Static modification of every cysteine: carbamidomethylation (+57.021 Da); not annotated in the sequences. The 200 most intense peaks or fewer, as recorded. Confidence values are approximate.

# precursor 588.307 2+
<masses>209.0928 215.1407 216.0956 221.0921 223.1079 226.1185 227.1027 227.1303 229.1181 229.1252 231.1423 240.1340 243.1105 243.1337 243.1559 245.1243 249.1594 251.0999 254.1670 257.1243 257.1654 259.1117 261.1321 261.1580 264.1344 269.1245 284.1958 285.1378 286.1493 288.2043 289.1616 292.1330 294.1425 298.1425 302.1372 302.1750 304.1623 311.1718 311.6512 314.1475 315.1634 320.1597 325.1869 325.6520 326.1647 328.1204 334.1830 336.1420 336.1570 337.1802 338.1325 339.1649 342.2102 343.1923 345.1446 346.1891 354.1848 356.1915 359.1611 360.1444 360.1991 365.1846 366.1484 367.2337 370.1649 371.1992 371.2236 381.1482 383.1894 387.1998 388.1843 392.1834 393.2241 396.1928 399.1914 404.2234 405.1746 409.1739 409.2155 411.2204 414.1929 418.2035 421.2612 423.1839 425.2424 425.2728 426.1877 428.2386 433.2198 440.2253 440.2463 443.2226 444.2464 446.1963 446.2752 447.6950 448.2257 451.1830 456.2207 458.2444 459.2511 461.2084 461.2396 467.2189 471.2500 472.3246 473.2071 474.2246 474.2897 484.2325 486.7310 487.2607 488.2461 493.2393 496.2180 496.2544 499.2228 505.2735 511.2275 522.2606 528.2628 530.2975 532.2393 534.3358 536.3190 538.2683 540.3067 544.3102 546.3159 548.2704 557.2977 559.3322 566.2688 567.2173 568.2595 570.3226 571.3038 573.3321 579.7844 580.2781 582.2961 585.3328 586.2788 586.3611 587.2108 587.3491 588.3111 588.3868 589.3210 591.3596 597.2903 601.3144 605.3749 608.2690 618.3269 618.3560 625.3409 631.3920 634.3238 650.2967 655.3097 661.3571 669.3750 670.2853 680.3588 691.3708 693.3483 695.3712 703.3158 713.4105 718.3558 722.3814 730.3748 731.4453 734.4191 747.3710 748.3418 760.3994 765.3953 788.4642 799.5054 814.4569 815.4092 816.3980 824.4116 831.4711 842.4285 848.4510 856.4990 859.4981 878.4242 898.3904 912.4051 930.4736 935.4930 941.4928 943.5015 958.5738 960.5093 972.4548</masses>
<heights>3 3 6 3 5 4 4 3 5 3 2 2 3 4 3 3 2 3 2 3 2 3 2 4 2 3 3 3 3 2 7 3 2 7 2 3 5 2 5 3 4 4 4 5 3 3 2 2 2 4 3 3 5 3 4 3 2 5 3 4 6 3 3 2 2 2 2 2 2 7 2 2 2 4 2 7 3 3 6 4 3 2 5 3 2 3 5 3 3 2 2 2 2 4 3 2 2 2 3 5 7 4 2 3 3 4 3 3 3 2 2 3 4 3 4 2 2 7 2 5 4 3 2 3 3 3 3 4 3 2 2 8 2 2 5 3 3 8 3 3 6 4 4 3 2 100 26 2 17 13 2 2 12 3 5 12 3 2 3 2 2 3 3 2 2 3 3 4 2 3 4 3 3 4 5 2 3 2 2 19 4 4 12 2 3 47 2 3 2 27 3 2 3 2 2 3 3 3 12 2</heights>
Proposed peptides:
- SQEPEAIFVR [99%]
PTMs: none
Elemental formula: C52H82N14O17
Theoretical neutral mass: 1174.5982 Da
Explained intensity: 13%
Bond coverage: 6 of 9
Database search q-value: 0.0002
From protein: Mitotic checkpoint protein BUB3.1 (BUB3.1, Q9LJN8)
Location: 312-321
Measured neutral mass: 1174.599 Da
Ion assignments: 831.4711 (y7) | 605.3749 (y5) | 960.5093 (y8) | 404.2234 (y3-NH3) | 216.0956 (b2) | 734.4191 (y6) | 421.2612 (y3) | 814.4569 (y7-NH3) | 345.1446 (b3) | 411.2204 (int. PEAI) | 943.5015 (y8-NH3) | 534.3358 (y4) | 579.7844 (parent-NH3 2+) | 461.2396 (int. EAIF)

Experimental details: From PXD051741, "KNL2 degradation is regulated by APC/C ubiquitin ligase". Sample origin: Arabidopsis thaliana. Recorded for this sample: extract: IgG bead affinity purification, in-gel tryptic digest. Cleaved with trypsin. MS used: maXis.